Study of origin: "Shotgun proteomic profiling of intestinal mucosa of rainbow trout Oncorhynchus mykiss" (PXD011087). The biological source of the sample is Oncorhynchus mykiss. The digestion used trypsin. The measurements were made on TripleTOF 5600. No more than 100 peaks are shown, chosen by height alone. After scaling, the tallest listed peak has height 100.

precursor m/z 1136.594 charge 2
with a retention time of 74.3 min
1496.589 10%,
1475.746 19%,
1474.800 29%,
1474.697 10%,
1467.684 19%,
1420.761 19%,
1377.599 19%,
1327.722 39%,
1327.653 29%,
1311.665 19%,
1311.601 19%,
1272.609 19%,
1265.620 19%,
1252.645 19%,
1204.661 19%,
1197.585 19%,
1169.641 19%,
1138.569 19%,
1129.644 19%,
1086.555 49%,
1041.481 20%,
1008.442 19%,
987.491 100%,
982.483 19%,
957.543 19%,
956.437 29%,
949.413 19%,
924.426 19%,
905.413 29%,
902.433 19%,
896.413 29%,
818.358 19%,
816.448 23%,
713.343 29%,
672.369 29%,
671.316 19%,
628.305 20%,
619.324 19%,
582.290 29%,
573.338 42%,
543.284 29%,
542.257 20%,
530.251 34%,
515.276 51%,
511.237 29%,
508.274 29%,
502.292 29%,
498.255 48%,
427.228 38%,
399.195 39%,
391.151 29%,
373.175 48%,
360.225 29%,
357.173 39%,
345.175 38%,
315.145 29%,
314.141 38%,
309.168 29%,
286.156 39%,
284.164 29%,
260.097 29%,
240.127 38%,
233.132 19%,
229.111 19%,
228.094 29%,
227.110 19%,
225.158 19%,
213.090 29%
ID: SDGLAVVGVFLQVGNENANLQK
Conf.: highly likely
Also possible: n/a
Modifications: none | Chemical formula: C99H162N28O33 | Calculated monoisotopic mass: 2271.1859 Da | Matched intensity: 21% | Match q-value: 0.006 | Stretches of unproven order: S1-L4, A5-V6, V7-V9, L11-Q12, G14-N17, N19-K22
Assigned peaks: y4 = 502.292 | y5 = 573.338 | y9 = 987.491 | y10 = 1086.555 | y12 = 1327.722 | y13 = 1474.800 | b4 = 373.175 | b6 = 543.284 | y11-NH3 = 1197.585 | b12-NH3 = 1169.641